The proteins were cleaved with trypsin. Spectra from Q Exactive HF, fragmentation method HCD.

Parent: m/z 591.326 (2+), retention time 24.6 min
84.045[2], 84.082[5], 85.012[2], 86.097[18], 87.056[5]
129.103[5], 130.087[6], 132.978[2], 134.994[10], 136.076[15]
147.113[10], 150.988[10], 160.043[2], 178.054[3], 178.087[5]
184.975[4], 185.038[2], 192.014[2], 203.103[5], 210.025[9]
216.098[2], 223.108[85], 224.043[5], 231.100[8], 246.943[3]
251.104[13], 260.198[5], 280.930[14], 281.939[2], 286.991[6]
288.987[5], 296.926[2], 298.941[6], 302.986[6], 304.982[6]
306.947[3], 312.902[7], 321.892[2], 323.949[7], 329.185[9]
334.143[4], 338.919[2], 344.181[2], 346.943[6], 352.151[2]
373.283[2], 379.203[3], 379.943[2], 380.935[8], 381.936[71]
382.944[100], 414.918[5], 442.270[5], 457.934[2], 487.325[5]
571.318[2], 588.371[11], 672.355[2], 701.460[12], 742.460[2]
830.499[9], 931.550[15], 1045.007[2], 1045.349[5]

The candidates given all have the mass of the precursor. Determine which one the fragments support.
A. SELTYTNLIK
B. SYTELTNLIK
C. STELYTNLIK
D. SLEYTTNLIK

It's B: SYTELTNLIK. Totals of matched b and y ions: 5 for A, 10 for B, 5 for C and 5 for D.

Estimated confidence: 99%
What each peak is:
m/z 84.05: E-H2O immonium
m/z 84.08: K-NH3 immonium
m/z 86.10: L/I immonium
m/z 87.06: N immonium
m/z 129.10: y1-H2O
m/z 130.09: y1-NH3
m/z 136.08: Y immonium
m/z 147.11: y1
m/z 223.11: a2
m/z 251.10: b2
m/z 260.20: y2
m/z 329.19: int(LTN)
m/z 334.14: b3-H2O
m/z 344.18: int(TEL)
m/z 352.15: b3
m/z 373.28: y3
m/z 442.27: int(LTNL)
m/z 487.33: y4
m/z 588.37: y5
m/z 701.46: y6
m/z 830.50: y7
m/z 931.55: y8